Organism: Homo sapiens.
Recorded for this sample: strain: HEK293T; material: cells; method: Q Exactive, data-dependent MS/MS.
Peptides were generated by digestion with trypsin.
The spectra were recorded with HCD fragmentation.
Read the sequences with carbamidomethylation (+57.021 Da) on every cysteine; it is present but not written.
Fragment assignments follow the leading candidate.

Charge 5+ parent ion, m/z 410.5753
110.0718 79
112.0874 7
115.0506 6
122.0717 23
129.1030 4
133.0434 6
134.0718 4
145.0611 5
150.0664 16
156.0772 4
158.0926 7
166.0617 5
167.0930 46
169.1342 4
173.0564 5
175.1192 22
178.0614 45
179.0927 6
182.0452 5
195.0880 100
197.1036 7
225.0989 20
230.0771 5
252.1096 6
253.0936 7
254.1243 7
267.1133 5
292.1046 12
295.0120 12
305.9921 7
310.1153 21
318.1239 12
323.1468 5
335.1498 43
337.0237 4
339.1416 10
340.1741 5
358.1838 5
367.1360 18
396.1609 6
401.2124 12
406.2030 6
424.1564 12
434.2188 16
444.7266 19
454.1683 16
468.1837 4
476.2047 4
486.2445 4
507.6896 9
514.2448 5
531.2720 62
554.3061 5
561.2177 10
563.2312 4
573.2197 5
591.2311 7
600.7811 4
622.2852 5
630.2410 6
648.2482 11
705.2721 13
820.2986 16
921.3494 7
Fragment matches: 175.1192: y_1 +R, 335.1498: y_2 +C, 434.2188: y_3 +V, 531.2720: y_4 +P, 401.2124: y_6++ +NR, 444.7266: y_7++ +S, 195.0880: b_2 +GH, 310.1153: b_3 +D, 367.1360: b_4 +G, 424.1564: b_5 +G, 561.2177: b_6 +H, 648.2482: b_7 +S, 507.6896: b_11++, 158.0926: y_1-NH3, 318.1239: y_2-NH3, 514.2448: y_4-NH3, 292.1046: b_3-H2O, 630.2410: b_7-H2O, 167.0930: a_2, 339.1416: a_4, 396.1609: a_5, 115.0506: internal GG, 145.0611: internal DG-CO, 173.0564: internal DG, 197.1036: internal HS-CO, 225.0989: internal HS, 230.0771: internal DGG, 252.1096: internal GGH, 253.0936: internal HD, 340.1741: internal SNR-H2O, 358.1838: internal SNR, 110.0718: Imm-H, 112.0874: Imm-R-NH3, 133.0434: Imm-C(cam)
What it could be: {"GHDGGHSHGGDM[Oxidation]SNRPVCR": 0.99}
PTMs: oxidation on M12 | Chemical formula: C78H121N33O29S2 | Calculated mass: 2047.8449 Da | Precursor mass error: -2.3 ppm | Share of listed intensity explained: 71% | Cleavages seen: 13 of 18 | Source protein: Serine/threonine-protein phosphatase 1 regulatory subunit 10 (PPP1R10, Q96QC0)